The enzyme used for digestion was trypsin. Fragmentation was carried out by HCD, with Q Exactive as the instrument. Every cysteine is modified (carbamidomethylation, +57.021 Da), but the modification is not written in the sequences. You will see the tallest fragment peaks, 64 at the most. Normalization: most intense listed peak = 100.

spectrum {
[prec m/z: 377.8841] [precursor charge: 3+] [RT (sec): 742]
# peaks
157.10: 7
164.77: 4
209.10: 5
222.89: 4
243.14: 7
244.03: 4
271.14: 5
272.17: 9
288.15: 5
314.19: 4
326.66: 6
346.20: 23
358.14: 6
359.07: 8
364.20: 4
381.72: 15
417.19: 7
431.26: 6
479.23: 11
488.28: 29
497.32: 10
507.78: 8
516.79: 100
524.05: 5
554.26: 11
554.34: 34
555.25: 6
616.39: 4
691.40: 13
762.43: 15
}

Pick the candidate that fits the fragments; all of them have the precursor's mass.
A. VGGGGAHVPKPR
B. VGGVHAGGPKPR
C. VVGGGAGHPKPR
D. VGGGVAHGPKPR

Pick D, VGGGVAHGPKPR.

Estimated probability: 0.99
Annotation:
mz,ion
272.17,y2
497.32,y4
554.34,y5
691.40,y6
346.20,y6 2+
762.43,y7
381.72,y7 2+
431.26,y8 2+
488.28,y10 2+
516.79,y11 2+
157.10,b2
271.14,b4
243.14,a4
209.10,internal AH